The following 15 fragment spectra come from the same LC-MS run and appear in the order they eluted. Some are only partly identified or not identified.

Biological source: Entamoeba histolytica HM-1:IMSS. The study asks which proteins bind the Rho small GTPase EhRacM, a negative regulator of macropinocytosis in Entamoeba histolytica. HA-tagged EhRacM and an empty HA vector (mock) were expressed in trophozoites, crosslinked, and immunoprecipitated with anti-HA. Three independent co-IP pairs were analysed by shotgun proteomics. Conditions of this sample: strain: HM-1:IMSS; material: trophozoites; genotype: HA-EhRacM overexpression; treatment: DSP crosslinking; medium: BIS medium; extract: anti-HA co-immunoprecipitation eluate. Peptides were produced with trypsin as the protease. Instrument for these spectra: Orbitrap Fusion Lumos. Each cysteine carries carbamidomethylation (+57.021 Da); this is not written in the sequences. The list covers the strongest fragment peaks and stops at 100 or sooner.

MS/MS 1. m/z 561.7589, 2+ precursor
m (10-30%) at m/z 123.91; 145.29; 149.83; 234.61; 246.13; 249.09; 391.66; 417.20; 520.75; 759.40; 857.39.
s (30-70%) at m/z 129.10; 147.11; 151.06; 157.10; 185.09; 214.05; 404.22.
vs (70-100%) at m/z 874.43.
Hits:
1. TM[Oxidation]DNLQQEK [0.99]
Modifications: oxidation on M2
Molecular formula: C44H75N13O19S
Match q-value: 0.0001
From protein: Calponin-homology (CH) domain-containing protein (EHI_011660, B1N2H9)
Protein positions: 421-429
Fragment ions: 129.10 y1-H2O | 147.11 y1 | 185.09 b2-CH4SO | 249.09 b2 | 404.22 y3 | 759.40 y6 | 857.39 y7-NH3 | 874.43 y7

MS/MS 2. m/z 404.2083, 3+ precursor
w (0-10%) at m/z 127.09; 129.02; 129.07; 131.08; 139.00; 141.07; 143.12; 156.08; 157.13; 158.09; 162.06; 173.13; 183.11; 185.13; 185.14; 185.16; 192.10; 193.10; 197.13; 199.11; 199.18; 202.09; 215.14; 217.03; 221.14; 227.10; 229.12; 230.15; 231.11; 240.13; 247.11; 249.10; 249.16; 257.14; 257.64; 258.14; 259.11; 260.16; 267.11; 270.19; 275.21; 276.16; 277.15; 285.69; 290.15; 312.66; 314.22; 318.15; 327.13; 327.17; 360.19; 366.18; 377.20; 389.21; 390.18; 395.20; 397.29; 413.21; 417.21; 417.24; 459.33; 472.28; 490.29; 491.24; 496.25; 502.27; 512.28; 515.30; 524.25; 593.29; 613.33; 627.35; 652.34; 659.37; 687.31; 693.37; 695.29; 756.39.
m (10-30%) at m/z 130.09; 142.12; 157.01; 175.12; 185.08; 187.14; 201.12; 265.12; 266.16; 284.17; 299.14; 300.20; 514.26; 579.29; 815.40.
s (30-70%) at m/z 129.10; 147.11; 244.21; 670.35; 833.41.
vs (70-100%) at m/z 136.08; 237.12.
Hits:
1. ITYYGTVEHK [0.99]
Modifications: none
Molecular formula: C56H83N13O17
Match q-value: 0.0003
From protein: Uncharacterized protein (EHI_120590, C4M8X0)
Protein positions: 424-433
Fragment ions: 129.10 y1-H2O | 130.09 y1-NH3 | 136.08 imm. Y | 147.11 y1 | 187.14 a2 | 197.13 b2-H2O | 215.14 b2 | 240.13 GTV-H2O internal | 258.14 GTV internal | 266.16 y2-H2O | 284.17 y2 | 360.19 b3-H2O | 366.18 VEH internal | 395.20 y3-H2O | 413.21 y3 | 417.21 y7²⁺ | 512.28 y4 | 613.33 y5 | 652.34 y6-H2O | 670.35 y6 | 815.40 y7-H2O | 833.41 y7

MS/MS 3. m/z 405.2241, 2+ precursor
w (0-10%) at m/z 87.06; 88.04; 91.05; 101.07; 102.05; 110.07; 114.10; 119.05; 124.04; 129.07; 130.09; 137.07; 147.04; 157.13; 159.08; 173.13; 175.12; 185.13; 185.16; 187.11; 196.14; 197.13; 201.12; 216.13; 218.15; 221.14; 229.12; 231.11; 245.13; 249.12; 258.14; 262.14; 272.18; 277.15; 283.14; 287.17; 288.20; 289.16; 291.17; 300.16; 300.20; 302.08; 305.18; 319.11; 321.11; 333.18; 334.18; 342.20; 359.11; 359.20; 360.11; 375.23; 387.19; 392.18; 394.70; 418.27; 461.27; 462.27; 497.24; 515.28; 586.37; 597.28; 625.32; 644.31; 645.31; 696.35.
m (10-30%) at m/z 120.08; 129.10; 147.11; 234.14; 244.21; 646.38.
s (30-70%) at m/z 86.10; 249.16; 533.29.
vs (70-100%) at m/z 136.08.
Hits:
1. YIDLASK [0.99]
Modifications: none
Molecular formula: C37H60N8O12
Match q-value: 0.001
From protein: Synapsin, putative (EHI_127220, C4LWZ5)
Protein positions: 250-256
Fragment ions: 86.10 imm. L/I | 88.04 imm. D | 129.10 y1-H2O | 130.09 y1-NH3 | 136.08 imm. Y | 147.11 y1 | 157.13 LA-CO internal | 159.08 AS internal | 185.13 LA internal | 201.12 y4-NH3²⁺ | 216.13 y2-H2O | 229.12 ID internal | 234.14 y2 | 249.16 a2 | 258.14 y5-H2O²⁺ | 277.15 b2 | 287.17 y3-H2O | 300.16 DLA internal | 305.18 y3 | 342.20 IDL internal | 387.19 DLAS internal | 392.18 b3 | 418.27 y4 | 515.28 y5-H2O | 533.29 y5 | 646.38 y6

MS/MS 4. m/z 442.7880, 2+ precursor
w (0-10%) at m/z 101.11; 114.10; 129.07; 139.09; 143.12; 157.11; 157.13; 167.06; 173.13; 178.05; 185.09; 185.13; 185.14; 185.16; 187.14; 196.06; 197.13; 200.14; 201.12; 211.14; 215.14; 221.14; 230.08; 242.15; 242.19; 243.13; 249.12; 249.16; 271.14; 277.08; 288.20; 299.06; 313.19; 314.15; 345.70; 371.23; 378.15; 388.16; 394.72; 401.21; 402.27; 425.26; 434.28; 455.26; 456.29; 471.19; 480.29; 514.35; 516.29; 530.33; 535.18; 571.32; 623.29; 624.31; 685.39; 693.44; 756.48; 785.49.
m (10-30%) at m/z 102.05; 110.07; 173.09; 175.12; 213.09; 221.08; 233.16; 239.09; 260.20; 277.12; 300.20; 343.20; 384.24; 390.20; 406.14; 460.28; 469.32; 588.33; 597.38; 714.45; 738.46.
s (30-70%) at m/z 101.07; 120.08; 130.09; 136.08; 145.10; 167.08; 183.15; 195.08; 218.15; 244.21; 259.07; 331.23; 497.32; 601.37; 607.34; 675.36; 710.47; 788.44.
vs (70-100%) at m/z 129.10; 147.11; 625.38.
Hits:
1. RNLLQLK [0.65]
2. something unlisted [0.35]
Fragment ions: 101.07 imm. Q | 101.11 imm. K | 129.10 y1-H2O | 130.09 y1-NH3 | 147.11 y1 | 242.19 y2-H2O | 249.16 b4²⁺ | 260.20 y2 | 313.19 b5²⁺ | 371.23 y3-NH3 | 384.24 b3 | 434.28 prec-NH3²⁺ | 469.32 a4 | 480.29 b4-NH3 | 497.32 b4 | 597.38 a5 | 625.38 b5 | 710.47 a6 | 738.46 b6
Probable second peptide in the scan: TALAQALAK/2 at m/z 443.77, with 173.09 b2 | 218.15 y2 | 331.23 y3 | 402.27 y4 | 530.33 y5 | 601.37 y6 | 714.45 y7 | 785.49 y8

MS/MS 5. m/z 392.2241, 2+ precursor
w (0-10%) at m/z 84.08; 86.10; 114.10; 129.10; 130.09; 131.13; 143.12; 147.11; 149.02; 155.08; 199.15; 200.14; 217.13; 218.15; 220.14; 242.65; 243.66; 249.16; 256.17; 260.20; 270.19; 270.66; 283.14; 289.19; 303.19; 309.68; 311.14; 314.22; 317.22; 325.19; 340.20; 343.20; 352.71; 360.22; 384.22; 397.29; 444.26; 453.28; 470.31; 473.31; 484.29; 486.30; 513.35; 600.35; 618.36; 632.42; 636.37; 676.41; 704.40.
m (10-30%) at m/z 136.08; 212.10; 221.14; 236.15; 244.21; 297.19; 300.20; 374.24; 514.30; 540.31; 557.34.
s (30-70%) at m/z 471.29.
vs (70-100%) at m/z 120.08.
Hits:
1. FYIAAAK [0.99]
Modifications: none
Molecular formula: C39H58N8O9
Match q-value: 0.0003
From protein: Calreticulin (CRT, P83003)
Protein positions: 64-70
Fragment ions: 84.08 imm. K-NH3 | 86.10 imm. L/I | 120.08 imm. F | 129.10 y1-H2O | 130.09 y1-NH3 | 136.08 imm. Y | 147.11 y1 | 200.14 y2-H2O | 218.15 y2 | 256.17 IAA internal | 283.14 a2 | 289.19 y3 | 311.14 b2 | 343.20 y4-NH3 | 360.22 y4 | 473.31 y5 | 636.37 y6

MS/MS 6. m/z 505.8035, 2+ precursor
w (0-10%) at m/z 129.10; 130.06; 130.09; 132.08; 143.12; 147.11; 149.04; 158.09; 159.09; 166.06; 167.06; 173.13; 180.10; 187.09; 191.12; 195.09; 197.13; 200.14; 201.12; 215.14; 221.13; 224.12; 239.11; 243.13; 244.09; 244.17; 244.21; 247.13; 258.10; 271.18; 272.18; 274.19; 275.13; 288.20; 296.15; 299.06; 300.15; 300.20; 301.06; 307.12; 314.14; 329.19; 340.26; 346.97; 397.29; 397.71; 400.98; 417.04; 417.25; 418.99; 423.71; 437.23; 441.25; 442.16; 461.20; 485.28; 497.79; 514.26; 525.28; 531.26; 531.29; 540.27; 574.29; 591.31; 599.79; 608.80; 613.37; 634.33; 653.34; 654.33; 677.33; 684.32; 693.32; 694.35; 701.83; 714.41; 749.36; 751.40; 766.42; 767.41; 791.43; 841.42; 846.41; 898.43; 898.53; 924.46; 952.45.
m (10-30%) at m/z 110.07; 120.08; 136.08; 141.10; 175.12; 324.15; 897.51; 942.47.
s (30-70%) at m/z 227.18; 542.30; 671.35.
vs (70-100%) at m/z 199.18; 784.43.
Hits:
1. IILEGPNVR [0.99]
Modifications: none
Molecular formula: C45H79N13O13
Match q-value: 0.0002
From protein: Coatomer subunit gamma (EHI_012500, A0A8U0WP21)
Protein positions: 472-480
Fragment ions: 158.09 y1-NH3 | 175.12 y1 | 199.18 a2 | 215.14 LE-CO internal | 227.18 b2 | 243.13 LE internal | 274.19 y2 | 300.15 LEG internal | 340.26 b3 | 485.28 y4 | 525.28 y5-NH3 | 542.30 y5 | 653.34 y6-H2O | 671.35 y6 | 766.42 y7-H2O | 767.41 y7-NH3 | 784.43 y7 | 897.51 y8

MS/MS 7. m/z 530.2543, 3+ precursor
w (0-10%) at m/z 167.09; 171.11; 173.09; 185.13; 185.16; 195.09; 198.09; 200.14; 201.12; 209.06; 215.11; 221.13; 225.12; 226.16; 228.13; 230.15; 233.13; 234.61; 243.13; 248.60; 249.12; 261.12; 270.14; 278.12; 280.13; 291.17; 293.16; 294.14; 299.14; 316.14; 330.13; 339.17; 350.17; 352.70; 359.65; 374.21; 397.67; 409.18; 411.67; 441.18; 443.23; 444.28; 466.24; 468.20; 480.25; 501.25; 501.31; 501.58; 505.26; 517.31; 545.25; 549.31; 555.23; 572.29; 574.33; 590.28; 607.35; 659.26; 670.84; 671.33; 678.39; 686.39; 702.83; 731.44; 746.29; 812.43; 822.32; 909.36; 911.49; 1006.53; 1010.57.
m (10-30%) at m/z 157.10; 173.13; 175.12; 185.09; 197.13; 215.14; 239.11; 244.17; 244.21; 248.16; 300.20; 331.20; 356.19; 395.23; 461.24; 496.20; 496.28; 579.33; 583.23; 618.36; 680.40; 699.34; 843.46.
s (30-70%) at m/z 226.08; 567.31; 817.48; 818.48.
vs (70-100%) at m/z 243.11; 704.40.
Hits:
1. SPM[Oxidation]NHYYIATFTK [0.99]
Modifications: oxidation on M3
Molecular formula: C73H105N17O21S
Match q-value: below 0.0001
Fragment ions: 157.10 a2 | 185.09 b2 | 230.15 y2-H2O | 248.16 y2 | 350.17 TFT internal | 395.23 y3 | 496.20 PM[Oxidation]NH internal | 496.28 y4 | 549.31 y5-H2O | 555.23 a5 | 567.31 y5 | 572.29 y9²⁺ | 583.23 b5 | 659.26 PM[Oxidation]NHY internal | 670.84 y11-CH4SO²⁺ | 680.40 y6 | 702.83 y11²⁺ | 746.29 b6 | 822.32 PM[Oxidation]NHYY internal | 843.46 y7 | 909.36 b7 | 1006.53 y8
Probable second peptide in the scan: NQLPYLSPK/2 at m/z 530.30, with 243.11 b2 | 244.17 y2 | 331.20 y3 | 356.19 b3 | 444.28 y4 | 607.35 y5 | 704.40 y6 | 817.48 y7

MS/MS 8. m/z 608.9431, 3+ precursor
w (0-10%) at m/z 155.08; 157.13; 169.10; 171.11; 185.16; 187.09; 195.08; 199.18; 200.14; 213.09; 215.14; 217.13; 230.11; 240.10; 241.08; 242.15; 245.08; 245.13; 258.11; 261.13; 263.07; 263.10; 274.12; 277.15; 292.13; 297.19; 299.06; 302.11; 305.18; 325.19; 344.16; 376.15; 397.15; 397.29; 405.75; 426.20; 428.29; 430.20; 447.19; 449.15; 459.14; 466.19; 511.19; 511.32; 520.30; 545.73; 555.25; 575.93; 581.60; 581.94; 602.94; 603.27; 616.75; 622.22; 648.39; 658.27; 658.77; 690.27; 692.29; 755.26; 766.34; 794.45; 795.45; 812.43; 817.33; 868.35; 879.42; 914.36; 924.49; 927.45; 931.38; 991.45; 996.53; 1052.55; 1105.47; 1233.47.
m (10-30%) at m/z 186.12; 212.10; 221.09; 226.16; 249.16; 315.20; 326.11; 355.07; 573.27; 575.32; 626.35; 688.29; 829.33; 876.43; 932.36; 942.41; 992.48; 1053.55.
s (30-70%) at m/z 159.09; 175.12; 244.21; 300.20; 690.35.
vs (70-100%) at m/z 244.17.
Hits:
1. QEGKFDEDWDM[Oxidation]LAPK [0.99]
Modifications: oxidation on M11
Molecular formula: C80H117N19O28S
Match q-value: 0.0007
From protein: Calreticulin (CRT, P83003)
Protein positions: 184-198
Fragment ions: 159.09 imm. W | 226.16 y2-H2O | 230.11 a2 | 240.10 b2-H2O | 241.08 b2-NH3 | 244.17 y2 | 258.11 b2 | 297.19 y3-H2O | 315.20 y3 | 344.16 b6-H2O²⁺ | 376.15 DM[Oxidation]L internal | 426.20 b4-NH3 | 428.29 y4 | 430.20 y7-NH3²⁺ | 447.19 DM[Oxidation]LA internal | 449.15 WDM[Oxidation] internal | 466.19 b8-H2O²⁺ | 511.32 y5-CH4SO | 573.27 b5-NH3 | 575.32 y5 | 602.94 prec-H2O³⁺ | 603.27 prec-NH3³⁺ | 616.75 b10-H2O²⁺ | 626.35 y6-CH4SO | 688.29 b6-NH3 | 690.27 b11-H2O²⁺ | 690.35 y6 | 812.43 y7-CH4SO | 817.33 b7-NH3 | 876.43 y7 | 927.45 y8-CH4SO | 931.38 b8-H2O | 932.36 b8-NH3 | 991.45 y8 | 1233.47 b10-NH3

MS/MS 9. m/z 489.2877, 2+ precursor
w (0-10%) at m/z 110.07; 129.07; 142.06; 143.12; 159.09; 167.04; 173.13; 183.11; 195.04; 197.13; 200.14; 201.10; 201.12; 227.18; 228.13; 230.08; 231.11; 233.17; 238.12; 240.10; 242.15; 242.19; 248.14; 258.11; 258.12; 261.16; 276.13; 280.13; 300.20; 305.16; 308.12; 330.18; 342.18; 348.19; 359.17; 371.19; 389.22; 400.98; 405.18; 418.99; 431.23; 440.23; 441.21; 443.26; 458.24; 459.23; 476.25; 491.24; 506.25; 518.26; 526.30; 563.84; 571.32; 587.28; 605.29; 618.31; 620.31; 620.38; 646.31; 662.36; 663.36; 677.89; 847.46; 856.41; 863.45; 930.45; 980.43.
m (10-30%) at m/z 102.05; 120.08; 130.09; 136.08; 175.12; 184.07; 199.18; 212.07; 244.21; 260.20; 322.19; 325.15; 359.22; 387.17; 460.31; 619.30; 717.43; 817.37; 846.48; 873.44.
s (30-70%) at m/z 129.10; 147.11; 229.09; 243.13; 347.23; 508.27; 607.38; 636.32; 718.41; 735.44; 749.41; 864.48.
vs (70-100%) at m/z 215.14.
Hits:
1. LEQFLSIK [0.99]
Modifications: none
Molecular formula: C46H76N10O13
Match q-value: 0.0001
From protein: Uncharacterized protein (EHI_177440, C4LY47)
Protein positions: 833-840
Fragment ions: 102.05 imm. E | 120.08 imm. F | 129.10 y1-H2O | 130.09 y1-NH3 | 147.11 y1 | 173.13 LS-CO internal | 183.11 LS-H2O internal | 201.12 LS internal | 215.14 a2 | 233.17 FL-CO internal | 240.10 EQ-H2O internal | 242.19 y2-H2O | 243.13 b2 | 248.14 QF-CO internal | 258.11 EQ internal | 260.20 y2 | 261.16 FL internal | 276.13 QF internal | 330.18 FLS-H2O internal | 347.23 y3 | 348.19 FLS internal | 359.22 y6-H2O²⁺ | 371.19 b3 | 387.17 EQF-H2O internal | 389.22 QFL internal | 405.18 EQF internal | 460.31 y4 | 476.25 QFLS internal | 518.26 b4 | 607.38 y5 | 717.43 y6-H2O | 718.41 y6-NH3 | 735.44 y6 | 846.48 y7-H2O | 847.46 y7-NH3 | 864.48 y7
Probable second peptide in the scan: NNLQWFR/2 at m/z 489.25, with 175.12 y1 | 229.09 b2 | 322.19 y2 | 342.18 b3 | 508.27 y3 | 636.32 y4 | 749.41 y5 | 863.45 y6

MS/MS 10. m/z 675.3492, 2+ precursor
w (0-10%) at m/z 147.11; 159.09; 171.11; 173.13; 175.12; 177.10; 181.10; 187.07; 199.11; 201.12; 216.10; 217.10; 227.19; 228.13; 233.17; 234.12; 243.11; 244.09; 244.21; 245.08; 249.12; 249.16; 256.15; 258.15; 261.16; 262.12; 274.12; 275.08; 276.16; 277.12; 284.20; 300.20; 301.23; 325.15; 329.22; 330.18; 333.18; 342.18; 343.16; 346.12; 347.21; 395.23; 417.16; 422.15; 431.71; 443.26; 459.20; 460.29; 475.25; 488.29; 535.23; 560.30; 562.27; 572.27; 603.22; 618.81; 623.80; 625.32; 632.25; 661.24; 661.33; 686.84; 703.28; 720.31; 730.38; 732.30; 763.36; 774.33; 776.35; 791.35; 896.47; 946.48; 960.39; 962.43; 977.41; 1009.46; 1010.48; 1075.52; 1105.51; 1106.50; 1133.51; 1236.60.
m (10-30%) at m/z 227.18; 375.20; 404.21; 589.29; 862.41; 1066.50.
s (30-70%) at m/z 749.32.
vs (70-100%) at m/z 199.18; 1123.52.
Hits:
1. LIGGFLCNAAGEK [0.99]
Modifications: only the fixed ones
Molecular formula: C59H96N16O18S
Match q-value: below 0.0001
From protein: Uncharacterized protein (EHI_068510, C4LU42)
Protein positions: 192-204
Fragment ions: 147.11 y1 | 171.11 IG internal | 187.07 GE internal | 199.18 a2 | 227.18 b2 | 228.13 IGG internal | 233.17 FL-CO internal | 258.15 y2-H2O | 261.16 FL internal | 262.12 GGF internal | 274.12 LC internal | 275.08 CN internal | 276.16 y2 | 284.20 b3 | 333.18 y3 | 346.12 CNA internal | 375.20 IGGF internal | 404.21 y4 | 417.16 CNAA internal | 431.71 y8²⁺ | 459.20 LCNA internal | 460.29 a5 | 475.25 y5 | 488.29 b5 | 535.23 FLCN internal | 562.27 y11²⁺ | 572.27 y6-NH3 | 589.29 y6 | 618.81 y12²⁺ | 732.30 y7-NH3 | 749.32 y7 | 862.41 y8 | 946.48 b9 | 1066.50 y10 | 1105.51 y11-H2O | 1106.50 y11-NH3 | 1123.52 y11 | 1236.60 y12

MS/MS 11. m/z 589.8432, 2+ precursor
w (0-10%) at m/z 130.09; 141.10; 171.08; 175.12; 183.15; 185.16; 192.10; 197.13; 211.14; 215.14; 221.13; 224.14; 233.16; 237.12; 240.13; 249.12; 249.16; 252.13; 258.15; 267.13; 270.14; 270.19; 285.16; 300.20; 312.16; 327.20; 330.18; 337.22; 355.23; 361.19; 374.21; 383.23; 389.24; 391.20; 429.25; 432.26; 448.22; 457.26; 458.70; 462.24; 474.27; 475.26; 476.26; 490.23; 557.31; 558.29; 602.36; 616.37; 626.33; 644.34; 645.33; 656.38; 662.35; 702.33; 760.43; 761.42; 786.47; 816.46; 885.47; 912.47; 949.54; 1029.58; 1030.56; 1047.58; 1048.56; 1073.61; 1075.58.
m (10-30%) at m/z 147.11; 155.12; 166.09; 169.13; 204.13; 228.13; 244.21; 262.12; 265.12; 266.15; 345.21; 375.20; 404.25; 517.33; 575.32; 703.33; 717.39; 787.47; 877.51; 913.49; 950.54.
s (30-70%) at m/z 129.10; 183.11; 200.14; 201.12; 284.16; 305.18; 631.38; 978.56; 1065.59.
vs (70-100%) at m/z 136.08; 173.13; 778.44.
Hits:
1. ISTVFNLVTGK [0.99]
Modifications: none
Molecular formula: C54H91N13O16
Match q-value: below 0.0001
From protein: Clathrin-adaptor medium chain, putative (EHI_099240, A0A8U0WPK8)
Protein positions: 193-203
Fragment ions: 129.10 y1-H2O | 130.09 y1-NH3 | 147.11 y1 | 173.13 a2 | 183.11 b2-H2O | 200.14 NL-CO internal | 201.12 b2 | 204.13 y2 | 228.13 NL internal | 240.13 VTG-H2O internal | 258.15 VTG internal | 262.12 FN internal | 284.16 b3-H2O | 305.18 y3 | 327.20 NLV internal | 361.19 VFN internal | 375.20 FNL internal | 383.23 b4-H2O | 404.25 y4 | 462.24 TVFN internal | 474.27 VFNL internal | 517.33 y5 | 631.38 y6 | 644.34 b6-H2O | 645.33 b6-NH3 | 662.35 b6 | 760.43 y7-H2O | 761.42 y7-NH3 | 778.44 y7 | 877.51 y8 | 978.56 y9 | 1047.58 y10-H2O | 1048.56 y10-NH3 | 1065.59 y10

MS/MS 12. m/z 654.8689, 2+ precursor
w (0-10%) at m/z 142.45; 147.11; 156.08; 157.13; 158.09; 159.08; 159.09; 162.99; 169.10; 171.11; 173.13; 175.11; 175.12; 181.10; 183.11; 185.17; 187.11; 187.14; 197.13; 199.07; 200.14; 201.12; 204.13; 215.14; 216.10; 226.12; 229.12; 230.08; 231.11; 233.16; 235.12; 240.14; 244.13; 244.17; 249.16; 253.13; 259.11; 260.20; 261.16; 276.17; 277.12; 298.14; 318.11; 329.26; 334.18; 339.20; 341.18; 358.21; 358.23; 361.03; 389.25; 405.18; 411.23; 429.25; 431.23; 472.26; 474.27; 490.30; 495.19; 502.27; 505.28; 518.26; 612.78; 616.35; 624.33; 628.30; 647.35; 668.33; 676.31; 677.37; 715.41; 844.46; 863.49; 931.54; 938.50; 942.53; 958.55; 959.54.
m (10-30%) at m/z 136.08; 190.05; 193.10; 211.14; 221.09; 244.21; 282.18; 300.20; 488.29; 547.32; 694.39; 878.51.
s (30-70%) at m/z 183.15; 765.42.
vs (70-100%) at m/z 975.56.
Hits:
1. GYIPLAFGTITR [0.99]
Modifications: none
Molecular formula: C62H97N15O16
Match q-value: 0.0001
From protein: Protein kinase, putative (EHI_148900, C4LT57)
Protein positions: 58-69
Fragment ions: 136.08 imm. Y | 158.09 y1-NH3 | 159.08 GT internal | 175.12 y1 | 183.15 IP-CO internal | 187.14 TI-CO internal | 193.10 a2 | 197.13 TI-H2O internal | 211.14 IP internal | 215.14 TI internal | 221.09 b2 | 276.17 y2 | 282.18 PLA internal | 334.18 b3 | 389.25 y3 | 429.25 PLAF internal | 431.23 b4 | 488.29 y9²⁺ | 490.30 y4 | 547.32 y5 | 677.37 y6-NH3 | 694.39 y6 | 765.42 y7 | 878.51 y8 | 975.56 y9

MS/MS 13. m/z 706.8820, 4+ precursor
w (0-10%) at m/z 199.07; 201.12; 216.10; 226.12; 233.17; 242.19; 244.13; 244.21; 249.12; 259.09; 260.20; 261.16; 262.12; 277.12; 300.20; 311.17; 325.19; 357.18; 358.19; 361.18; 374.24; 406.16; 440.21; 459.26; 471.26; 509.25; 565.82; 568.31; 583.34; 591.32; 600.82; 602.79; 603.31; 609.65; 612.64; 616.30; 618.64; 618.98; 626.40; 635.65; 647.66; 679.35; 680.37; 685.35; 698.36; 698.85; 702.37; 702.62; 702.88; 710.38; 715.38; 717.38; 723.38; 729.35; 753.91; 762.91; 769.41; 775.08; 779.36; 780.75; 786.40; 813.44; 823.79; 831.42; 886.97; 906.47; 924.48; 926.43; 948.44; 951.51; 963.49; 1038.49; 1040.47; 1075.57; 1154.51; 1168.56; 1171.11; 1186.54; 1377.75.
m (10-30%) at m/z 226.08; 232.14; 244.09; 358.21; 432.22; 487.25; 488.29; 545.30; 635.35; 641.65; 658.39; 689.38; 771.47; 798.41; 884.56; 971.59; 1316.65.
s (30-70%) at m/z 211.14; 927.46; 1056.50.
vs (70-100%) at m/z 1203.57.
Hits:
1. ENIKPQVDKFTFPDGHSILLLAEGR [0.99]
Modifications: none
Molecular formula: C128H202N34O38
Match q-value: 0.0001
From protein: Adenosylhomocysteinase (EHI_068250, C4LU18)
Protein positions: 355-379
Fragment ions: 216.10 a2 | 226.08 b2-H2O | 232.14 y2 | 244.09 b2 | 325.19 PQV internal | 357.18 b3 | 361.18 y3 | 432.22 y4 | 440.21 PQVD internal | 471.26 QVDK internal | 545.30 y5 | 568.31 PQVDK internal | 583.34 y11²⁺ | 591.32 b10-H2O²⁺ | 618.64 b16³⁺ | 618.98 b16³⁺ iso1 | 647.66 b17³⁺ | 658.39 y6 | 680.37 y13-H2O²⁺ | 685.35 b18³⁺ | 689.38 y13²⁺ | 702.37 prec-H2O⁴⁺ | 702.62 prec-NH3⁴⁺ | 702.88 prec-NH3⁴⁺ iso1 | 710.38 b6 | 715.38 b12-H2O²⁺ | 753.91 y14-H2O²⁺ | 762.91 y14²⁺ | 771.47 y7 | 780.75 y21³⁺ | 813.44 y15²⁺ | 884.56 y8 | 886.97 y16²⁺ | 906.47 b8-H2O | 924.48 b8 | 927.46 b16²⁺ | 971.59 y9 | 1377.75 y13

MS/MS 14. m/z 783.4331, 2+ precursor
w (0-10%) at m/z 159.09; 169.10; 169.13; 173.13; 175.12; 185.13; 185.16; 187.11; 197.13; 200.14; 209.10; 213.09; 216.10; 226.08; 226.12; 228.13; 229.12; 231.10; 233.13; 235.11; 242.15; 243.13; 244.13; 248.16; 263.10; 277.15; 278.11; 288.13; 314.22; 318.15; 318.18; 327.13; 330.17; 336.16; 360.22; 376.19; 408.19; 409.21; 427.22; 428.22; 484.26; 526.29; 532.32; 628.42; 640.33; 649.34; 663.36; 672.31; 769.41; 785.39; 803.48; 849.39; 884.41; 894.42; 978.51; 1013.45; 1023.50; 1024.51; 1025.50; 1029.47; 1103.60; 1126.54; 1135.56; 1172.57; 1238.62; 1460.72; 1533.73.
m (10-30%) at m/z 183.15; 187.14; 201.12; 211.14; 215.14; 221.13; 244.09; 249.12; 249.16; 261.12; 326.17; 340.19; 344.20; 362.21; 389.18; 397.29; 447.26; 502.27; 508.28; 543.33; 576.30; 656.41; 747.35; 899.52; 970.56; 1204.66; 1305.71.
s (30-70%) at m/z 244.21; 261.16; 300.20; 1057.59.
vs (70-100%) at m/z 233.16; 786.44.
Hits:
1. FLTFSALPIESVNK [0.99]
Modifications: none
Molecular formula: C74H116N16O21
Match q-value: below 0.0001
From protein: FYVE-type domain-containing protein (EHI_092220, C4LUY7)
Protein positions: 799-812
Fragment ions: 233.16 a2 | 244.13 y2-NH3 | 261.16 b2 | 318.15 TFS-H2O internal | 330.17 IES internal | 336.16 TFS internal | 340.19 PIE internal | 344.20 b3-H2O | 360.22 y3 | 362.21 b3 | 427.22 PIES internal | 447.26 y4 | 526.29 PIESV internal | 576.30 y5 | 640.33 PIESVN internal | 649.34 b6-H2O | 769.41 y7-NH3 | 786.44 y7 | 899.52 y8 | 970.56 y9 | 1057.59 y10 | 1204.66 y11 | 1305.71 b12

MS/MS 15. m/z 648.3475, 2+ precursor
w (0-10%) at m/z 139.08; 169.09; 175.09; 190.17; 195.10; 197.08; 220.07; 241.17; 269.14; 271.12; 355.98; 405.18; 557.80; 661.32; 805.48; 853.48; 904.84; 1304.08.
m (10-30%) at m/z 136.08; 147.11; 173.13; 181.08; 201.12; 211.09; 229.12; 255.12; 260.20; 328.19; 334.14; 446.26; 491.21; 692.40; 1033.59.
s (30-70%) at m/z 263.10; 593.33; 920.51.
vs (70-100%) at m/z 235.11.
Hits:
1. DFLDLVFGEIK [0.99]
Modifications: none
Molecular formula: C62H94N12O18
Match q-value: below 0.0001
From protein: Dedicator of cytokinesis protein (EHI_017610, C4M3G6)
Protein positions: 11-21
Fragment ions: 147.11 y1 | 201.12 LD-CO internal | 229.12 LD internal | 235.11 a2 | 260.20 y2 | 263.10 b2 | 328.19 DLV internal | 334.14 FGE internal | 446.26 y4 | 491.21 b4 | 593.33 y5 | 692.40 y6 | 805.48 y7 | 920.51 y8 | 1033.59 y9